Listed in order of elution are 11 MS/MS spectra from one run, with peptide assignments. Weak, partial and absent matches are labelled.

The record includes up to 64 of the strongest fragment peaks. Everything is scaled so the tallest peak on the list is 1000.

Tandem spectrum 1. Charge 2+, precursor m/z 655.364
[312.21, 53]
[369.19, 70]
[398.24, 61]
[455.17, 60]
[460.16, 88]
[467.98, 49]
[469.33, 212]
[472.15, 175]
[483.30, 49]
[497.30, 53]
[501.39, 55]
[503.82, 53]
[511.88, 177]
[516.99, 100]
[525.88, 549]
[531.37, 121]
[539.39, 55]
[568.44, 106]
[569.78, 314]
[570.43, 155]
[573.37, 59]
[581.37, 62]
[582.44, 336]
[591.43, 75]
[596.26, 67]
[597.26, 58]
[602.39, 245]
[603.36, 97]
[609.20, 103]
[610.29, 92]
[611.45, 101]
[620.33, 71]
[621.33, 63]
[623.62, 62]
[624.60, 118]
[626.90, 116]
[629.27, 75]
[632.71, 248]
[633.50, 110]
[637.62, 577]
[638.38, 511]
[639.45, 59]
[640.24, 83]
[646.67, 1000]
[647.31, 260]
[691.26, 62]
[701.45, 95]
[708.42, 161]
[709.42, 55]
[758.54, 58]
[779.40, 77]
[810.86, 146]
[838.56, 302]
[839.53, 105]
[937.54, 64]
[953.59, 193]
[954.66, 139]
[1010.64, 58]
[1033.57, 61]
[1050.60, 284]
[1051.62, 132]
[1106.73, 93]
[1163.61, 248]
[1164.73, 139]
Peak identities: 455.17 b(4)-NH3, 472.15 b(4), 525.88 b(10)^2, 531.37 y(5), 569.78 y(10)^2, 581.37 a(5), 582.44 b(11)^2, 591.43 b(5)-H2O, 602.39 y(6), 603.36 y(6) iso1, 609.20 b(5), 626.90 y(11)^2, 646.67 parent-H2O^2, 691.26 b(6)-NH3, 701.45 y(7), 708.42 b(6), 709.42 b(6) iso1, 779.40 b(7), 838.56 y(8), 839.53 y(8) iso1, 937.54 b(9), 953.59 y(9), 954.66 y(9) iso1, 1033.57 b(10)-NH3, 1050.60 b(10), 1051.62 b(10) iso1, 1163.61 b(11), 1164.73 b(11) iso1
Candidates, best first:
1) GNK[+57.0215]DHVASALIK | 50%
2) GNKD[+57.0215]HVASALIK | 15%
3) [+57.0215]-GNKDHVASALIK | 10%

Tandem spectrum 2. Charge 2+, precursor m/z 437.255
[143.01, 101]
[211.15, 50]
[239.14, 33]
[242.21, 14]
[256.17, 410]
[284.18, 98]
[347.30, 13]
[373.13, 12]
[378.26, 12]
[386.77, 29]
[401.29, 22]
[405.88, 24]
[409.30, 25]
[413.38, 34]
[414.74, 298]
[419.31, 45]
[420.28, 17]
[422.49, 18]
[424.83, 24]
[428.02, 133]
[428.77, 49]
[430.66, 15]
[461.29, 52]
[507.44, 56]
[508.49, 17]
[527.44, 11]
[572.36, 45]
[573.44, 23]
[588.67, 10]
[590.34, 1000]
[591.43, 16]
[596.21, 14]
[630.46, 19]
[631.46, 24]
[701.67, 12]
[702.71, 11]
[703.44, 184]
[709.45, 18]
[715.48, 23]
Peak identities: 143.01 a(1), 256.17 a(2), 284.18 b(2), 413.38 b(3), 428.02 parent-H2O^2, 461.29 y(4), 572.36 y(5)-H2O, 573.44 y(5)-H2O iso1, 590.34 y(5), 591.43 y(5) iso1, 703.44 y(6)
Candidates, best first:
1) [+57.0215]-LIENSIK | 85%

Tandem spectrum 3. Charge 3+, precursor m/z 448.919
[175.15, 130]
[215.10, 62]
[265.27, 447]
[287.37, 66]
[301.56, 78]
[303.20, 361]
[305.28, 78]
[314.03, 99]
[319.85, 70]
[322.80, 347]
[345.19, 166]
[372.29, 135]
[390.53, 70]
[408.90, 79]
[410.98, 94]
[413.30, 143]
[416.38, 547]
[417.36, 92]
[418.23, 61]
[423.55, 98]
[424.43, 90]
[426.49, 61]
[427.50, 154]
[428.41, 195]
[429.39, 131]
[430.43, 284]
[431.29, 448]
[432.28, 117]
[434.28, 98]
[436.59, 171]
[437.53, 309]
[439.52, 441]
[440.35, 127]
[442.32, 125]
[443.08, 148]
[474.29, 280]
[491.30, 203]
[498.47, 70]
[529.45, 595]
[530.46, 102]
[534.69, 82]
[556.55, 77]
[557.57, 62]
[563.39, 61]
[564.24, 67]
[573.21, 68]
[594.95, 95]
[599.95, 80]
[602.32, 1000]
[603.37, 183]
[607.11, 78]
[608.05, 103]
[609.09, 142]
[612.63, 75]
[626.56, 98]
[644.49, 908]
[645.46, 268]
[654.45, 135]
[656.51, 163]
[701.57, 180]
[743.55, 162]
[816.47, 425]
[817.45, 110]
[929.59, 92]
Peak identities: 175.15 y(1), 265.27 y(4)^2, 303.20 y(2), 322.80 y(5)^2, 345.19 b(2), 372.29 y(6)^2, 408.90 b(6)^2, 416.38 y(3), 417.36 y(3) iso1, 427.50 y(7)-H2O^2, 436.59 y(7)^2, 443.08 parent-H2O^3, 474.29 b(3), 529.45 y(4), 530.46 y(4) iso1, 602.32 b(4), 603.37 b(4) iso1, 644.49 y(5), 645.46 y(5) iso1, 743.55 y(6), 816.47 b(6), 817.45 b(6) iso1, 929.59 b(7)
Candidates, best first:
1) [+57.0215]-RMEQVDLIKR | 75%

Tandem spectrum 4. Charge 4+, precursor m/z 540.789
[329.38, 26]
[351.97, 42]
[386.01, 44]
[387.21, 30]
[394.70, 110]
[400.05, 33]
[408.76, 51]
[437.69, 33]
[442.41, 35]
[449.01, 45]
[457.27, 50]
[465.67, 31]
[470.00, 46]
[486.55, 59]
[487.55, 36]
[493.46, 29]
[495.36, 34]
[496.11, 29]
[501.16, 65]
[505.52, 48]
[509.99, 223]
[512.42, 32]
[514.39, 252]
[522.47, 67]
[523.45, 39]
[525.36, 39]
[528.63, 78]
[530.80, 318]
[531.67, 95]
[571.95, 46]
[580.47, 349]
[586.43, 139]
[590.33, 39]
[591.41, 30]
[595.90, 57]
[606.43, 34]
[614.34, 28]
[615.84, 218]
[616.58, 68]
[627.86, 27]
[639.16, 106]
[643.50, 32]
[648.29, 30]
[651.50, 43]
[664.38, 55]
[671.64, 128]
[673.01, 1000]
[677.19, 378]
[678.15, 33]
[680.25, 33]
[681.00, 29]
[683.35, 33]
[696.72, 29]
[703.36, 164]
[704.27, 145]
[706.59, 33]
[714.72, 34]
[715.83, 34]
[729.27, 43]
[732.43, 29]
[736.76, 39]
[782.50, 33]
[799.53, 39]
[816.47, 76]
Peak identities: 530.80 y(9)^2, 580.47 y(10)^2, 586.43 b(11)^2, 590.33 b(5), 615.84 y(11)^2, 639.16 y(17)^3, 673.01 y(12)^2, 677.19 y(18)^3, 703.36 b(6), 732.43 y(6), 816.47 b(7)
Candidates, best first:
1) MNKTDLINAVAEQADLTK[+57.0215]K | 40%
2) MNKTDLINAVAEQAD[+57.0215]LTKK | 25%

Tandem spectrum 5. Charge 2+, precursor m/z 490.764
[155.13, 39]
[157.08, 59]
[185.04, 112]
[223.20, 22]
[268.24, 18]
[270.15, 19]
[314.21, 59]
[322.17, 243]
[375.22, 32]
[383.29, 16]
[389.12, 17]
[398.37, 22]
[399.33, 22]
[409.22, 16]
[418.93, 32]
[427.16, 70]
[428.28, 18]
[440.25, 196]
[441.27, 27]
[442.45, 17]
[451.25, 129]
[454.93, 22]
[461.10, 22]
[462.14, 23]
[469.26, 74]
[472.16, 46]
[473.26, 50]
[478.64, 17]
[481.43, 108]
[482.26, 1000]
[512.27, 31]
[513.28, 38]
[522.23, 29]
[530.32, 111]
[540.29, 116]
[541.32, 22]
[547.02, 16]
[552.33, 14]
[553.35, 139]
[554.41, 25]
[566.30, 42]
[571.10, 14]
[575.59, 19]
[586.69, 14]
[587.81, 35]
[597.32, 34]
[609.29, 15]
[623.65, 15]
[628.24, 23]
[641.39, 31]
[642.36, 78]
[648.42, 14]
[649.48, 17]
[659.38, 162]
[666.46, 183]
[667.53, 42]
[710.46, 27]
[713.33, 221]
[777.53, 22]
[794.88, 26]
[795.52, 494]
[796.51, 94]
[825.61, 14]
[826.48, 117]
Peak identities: 155.13 b(1), 157.08 y(1)-H2O, 322.17 y(2), 398.37 b(3)-NH3, 451.25 y(3), 512.27 b(4)-H2O, 513.28 b(4)-NH3, 530.32 b(4), 566.30 y(4), 641.39 b(5)-H2O, 642.36 b(5)-NH3, 659.38 b(5), 713.33 y(5), 826.48 y(6)
Candidates, best first:
1) [+26.0157]-KLFDEFR | 80%

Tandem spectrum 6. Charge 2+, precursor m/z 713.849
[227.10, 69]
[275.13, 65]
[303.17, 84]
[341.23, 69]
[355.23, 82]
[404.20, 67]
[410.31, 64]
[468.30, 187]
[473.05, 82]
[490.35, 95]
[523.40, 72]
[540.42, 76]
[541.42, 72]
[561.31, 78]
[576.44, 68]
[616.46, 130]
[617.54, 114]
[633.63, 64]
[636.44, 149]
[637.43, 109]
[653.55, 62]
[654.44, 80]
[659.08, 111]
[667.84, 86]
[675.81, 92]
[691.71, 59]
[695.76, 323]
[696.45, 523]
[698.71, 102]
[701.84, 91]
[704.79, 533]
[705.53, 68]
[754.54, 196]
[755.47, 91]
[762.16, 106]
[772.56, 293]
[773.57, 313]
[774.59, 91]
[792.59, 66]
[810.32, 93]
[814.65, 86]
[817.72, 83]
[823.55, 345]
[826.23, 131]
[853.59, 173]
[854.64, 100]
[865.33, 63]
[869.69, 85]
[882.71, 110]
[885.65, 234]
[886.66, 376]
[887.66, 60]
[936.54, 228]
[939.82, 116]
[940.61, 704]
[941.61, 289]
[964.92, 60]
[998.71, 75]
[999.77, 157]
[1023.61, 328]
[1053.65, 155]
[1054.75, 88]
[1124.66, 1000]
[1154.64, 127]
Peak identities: 275.13 a(2), 303.17 b(2), 404.20 b(3), 490.35 y(4), 561.31 y(5), 576.44 a(5), 704.79 parent-H2O^2, 823.55 y(7), 936.54 y(8), 1023.61 y(9), 1124.66 y(10)
Candidates, best first:
1) [+57.0215]-NMTSLDFAEITK | 60%

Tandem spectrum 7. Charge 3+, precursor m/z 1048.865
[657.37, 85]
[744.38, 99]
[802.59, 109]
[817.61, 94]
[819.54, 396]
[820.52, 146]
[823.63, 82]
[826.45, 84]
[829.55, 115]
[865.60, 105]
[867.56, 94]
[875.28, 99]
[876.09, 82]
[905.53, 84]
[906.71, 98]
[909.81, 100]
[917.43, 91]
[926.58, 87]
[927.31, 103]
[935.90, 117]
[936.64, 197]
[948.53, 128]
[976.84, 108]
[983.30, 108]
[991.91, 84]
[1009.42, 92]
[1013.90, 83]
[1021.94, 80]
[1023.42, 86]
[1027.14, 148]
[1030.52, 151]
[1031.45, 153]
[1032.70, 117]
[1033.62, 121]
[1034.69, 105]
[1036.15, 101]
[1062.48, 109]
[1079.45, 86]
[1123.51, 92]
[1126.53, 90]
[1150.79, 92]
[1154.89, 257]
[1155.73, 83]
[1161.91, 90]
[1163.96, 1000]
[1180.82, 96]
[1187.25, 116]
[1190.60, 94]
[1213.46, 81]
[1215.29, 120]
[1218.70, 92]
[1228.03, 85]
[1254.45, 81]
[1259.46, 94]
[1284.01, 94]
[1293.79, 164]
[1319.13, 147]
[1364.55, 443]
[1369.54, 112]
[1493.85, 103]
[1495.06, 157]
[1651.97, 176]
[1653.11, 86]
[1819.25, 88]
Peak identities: 819.54 b(7), 820.52 b(7) iso1, 823.63 y(7), 826.45 y(15)^2, 926.58 y(17)^2, 936.64 y(8), 983.30 y(18)^2, 991.91 b(18)^2, 1032.70 y(9)-NH3, 1033.62 y(19)^2, 1154.89 y(21)-H2O^2, 1161.91 b(21)^2, 1163.96 y(21)^2, 1180.82 b(10), 1213.46 y(22)^2, 1293.79 b(11), 1319.13 b(24)^2, 1369.54 b(25)^2, 1493.85 b(13), 1651.97 y(15), 1653.11 y(15) iso1
Candidates, best first:
1) DKANYQVPYTITVN[+0.9840]GTSQNILSNLTFNK | 70%
2) DKANYQVPYTITVNGTSQN[+0.9840]ILSNLTFNK | 15%

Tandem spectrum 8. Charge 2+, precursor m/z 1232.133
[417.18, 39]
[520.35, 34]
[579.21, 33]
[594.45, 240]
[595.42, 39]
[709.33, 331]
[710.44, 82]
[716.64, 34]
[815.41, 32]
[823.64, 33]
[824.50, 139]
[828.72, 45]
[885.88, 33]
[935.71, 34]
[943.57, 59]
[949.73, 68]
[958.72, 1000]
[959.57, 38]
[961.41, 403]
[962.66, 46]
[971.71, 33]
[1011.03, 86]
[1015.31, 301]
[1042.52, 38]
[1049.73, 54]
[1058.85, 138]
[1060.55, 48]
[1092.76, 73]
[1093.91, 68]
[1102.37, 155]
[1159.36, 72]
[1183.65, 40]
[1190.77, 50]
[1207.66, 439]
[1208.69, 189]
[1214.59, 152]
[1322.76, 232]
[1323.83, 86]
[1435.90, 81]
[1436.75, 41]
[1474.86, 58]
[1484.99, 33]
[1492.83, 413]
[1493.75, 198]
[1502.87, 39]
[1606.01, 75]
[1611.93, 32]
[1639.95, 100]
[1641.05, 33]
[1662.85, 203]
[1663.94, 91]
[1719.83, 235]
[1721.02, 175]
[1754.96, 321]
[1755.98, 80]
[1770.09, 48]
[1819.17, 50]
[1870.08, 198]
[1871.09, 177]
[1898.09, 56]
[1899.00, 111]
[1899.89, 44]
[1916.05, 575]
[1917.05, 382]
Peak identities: 417.18 b(4)-H2O, 594.45 y(5), 595.42 y(5) iso1, 709.33 y(6), 710.44 y(6) iso1, 716.64 a(7), 824.50 y(7), 935.71 b(18)^2, 949.73 y(18)-H2O^2, 958.72 y(18)^2, 961.41 y(8), 971.71 b(10), 1015.31 y(19)^2, 1042.52 y(9)-H2O, 1049.73 y(20)-H2O^2, 1058.85 y(20)^2, 1060.55 y(9), 1102.37 y(21)^2, 1190.77 y(10)-NH3, 1207.66 y(10), 1208.69 y(10) iso1, 1322.76 y(11), 1323.83 y(11) iso1, 1435.90 y(12), 1436.75 y(12) iso1, 1484.99 b(15)-H2O, 1492.83 y(13), 1493.75 y(13) iso1, 1502.87 b(15), 1606.01 y(14), 1611.93 a(16), 1639.95 b(16), 1641.05 b(16) iso1, 1662.85 y(15), 1663.94 y(15) iso1, 1719.83 y(16), 1721.02 y(16) iso1, 1754.96 b(17), 1755.98 b(17) iso1, 1870.08 b(18), 1871.09 b(18) iso1, 1898.09 y(18)-H2O, 1899.00 y(18)-NH3 or a(19), 1916.05 y(18), 1917.05 y(18) iso1
Candidates, best first:
1) FLSSLPVGGIGLDFVHDN[+0.9840]GYNLK | 50%
2) FLSSLPVGGLGLDFVHDN[+0.9840]GYNLK | 50%

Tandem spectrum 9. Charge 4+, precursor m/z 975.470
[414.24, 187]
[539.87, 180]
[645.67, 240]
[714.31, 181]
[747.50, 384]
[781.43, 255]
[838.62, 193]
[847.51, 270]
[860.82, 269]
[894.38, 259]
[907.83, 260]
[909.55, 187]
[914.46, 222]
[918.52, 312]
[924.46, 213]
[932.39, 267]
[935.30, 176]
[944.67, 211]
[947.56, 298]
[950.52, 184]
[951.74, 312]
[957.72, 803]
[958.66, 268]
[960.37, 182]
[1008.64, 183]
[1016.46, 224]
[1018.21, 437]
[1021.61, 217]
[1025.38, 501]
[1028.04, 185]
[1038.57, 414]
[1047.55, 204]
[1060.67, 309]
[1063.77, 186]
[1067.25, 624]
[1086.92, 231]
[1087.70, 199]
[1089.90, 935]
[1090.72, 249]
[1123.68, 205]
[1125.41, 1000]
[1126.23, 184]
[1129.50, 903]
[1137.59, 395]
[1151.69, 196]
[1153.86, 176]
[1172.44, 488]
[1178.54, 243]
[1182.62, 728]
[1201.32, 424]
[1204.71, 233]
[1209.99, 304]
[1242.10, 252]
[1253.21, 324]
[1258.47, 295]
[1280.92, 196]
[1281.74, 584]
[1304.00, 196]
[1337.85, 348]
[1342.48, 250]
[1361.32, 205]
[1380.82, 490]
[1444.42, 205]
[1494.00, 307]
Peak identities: 747.50 y(14)^2, 838.62 y(7), 847.51 b(8), 918.52 b(9), 951.74 y(27)^3, 1018.21 y(29)^3 or b(19)^2, 1025.38 y(20)^2, 1047.55 b(10), 1067.25 y(30)^3, 1089.90 b(21)^2 or y(21)^2, 1123.68 y(10), 1129.50 y(32)^3, 1172.44 y(33)^3, 1178.54 b(11), 1182.62 y(23)^2, 1209.99 y(34)^3, 1253.21 y(35)^3, 1304.00 b(25)^2 or y(25)^2, 1361.32 y(26)^2, 1380.82 y(13), 1494.00 y(14)
Candidates, best first:
1) AAELEGEFAEMNGWNAEADAAN[+0.9840]LLSGLGIDPTLHDKK | 85%

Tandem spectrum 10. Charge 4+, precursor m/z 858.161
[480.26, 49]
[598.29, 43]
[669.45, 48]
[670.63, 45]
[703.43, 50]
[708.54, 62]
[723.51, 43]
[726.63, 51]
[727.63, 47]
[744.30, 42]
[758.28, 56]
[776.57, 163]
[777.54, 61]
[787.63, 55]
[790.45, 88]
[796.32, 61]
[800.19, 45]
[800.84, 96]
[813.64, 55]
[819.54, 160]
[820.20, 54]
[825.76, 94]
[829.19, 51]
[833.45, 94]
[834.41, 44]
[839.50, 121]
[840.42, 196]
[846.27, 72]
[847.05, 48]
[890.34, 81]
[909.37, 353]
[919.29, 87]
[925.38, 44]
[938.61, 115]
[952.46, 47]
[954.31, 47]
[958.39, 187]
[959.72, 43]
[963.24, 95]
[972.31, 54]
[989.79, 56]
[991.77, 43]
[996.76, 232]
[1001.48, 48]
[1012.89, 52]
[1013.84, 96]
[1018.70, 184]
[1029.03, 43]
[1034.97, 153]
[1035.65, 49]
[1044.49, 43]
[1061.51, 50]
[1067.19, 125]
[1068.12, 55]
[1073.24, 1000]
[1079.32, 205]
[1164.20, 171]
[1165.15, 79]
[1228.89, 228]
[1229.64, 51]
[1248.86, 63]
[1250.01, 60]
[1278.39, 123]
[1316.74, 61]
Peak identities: 480.26 y(4), 723.51 y(6), 744.30 b(7)-NH3, 776.57 y(21)^3, 819.54 y(22)^3, 890.34 y(24)^3, 909.37 y(25)^3, 938.61 y(8), 958.39 y(26)^3, 963.24 y(17)^2, 996.76 y(27)^3, 1013.84 y(18)^2, 1034.97 y(28)^3, 1073.24 y(29)^3, 1079.32 y(19)^2, 1164.20 y(21)^2, 1228.89 y(22)^2, 1278.39 y(23)^2
Candidates, best first:
1) VLNDDFGLVEGLMTTIHAYTGDQNTQDAPHR at M+1 | 85%

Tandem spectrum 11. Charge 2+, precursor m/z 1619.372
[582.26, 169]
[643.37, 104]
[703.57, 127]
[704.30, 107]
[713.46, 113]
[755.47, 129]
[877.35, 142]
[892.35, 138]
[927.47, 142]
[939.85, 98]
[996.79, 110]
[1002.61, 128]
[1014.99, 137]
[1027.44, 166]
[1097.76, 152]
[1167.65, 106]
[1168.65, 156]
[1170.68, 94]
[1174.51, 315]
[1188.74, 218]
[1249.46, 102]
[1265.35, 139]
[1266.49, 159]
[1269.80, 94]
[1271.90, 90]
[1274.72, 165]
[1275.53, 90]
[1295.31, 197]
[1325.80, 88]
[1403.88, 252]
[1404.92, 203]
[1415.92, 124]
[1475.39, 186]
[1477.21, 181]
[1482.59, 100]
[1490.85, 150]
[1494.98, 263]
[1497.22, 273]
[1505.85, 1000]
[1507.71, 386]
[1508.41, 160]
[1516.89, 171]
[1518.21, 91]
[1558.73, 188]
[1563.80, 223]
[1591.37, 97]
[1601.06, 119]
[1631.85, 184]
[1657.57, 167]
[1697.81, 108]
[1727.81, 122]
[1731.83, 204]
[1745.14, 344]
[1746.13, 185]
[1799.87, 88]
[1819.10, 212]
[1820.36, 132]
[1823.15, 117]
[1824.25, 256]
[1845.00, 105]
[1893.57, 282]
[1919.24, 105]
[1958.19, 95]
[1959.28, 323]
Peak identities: 582.26 a(6), 703.57 y(7), 1002.61 y(10), 1167.65 b(12), 1170.68 y(12)-H2O, 1188.74 y(12), 1265.35 y(25)^2, 1403.88 y(14), 1404.92 y(14) iso1, 1505.85 y(30)^2, 1516.89 y(15), 1631.85 y(16), 1745.14 y(17), 1746.13 y(17) iso1, 1919.24 b(19)-NH3, 1958.19 y(19)
Candidates, best first:
1) NIPGVQ[+0.9840]VTTAQGLNVLDITNADSLVITEAAAK | 30%
2) NIPGVQVTTAQGLNVLDITNADSLVITEAAAK at M+1 | 20%
3) NIPGVQVTTAQ[+0.9840]GLNVLDITNADSLVITEAAAK | 15%

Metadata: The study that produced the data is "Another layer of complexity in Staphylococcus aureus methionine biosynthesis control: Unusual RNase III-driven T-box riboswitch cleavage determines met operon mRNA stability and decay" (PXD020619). Species sampled: Staphylococcus aureus subsp. aureus str. Newman. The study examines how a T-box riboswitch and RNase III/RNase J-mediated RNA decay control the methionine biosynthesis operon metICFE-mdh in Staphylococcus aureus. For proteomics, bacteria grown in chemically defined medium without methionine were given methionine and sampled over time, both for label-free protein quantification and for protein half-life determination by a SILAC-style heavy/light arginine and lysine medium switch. Digest: trypsin. The data were collected using CID fragmentation. The fragment scans are low resolution (about ±0.5 m/z).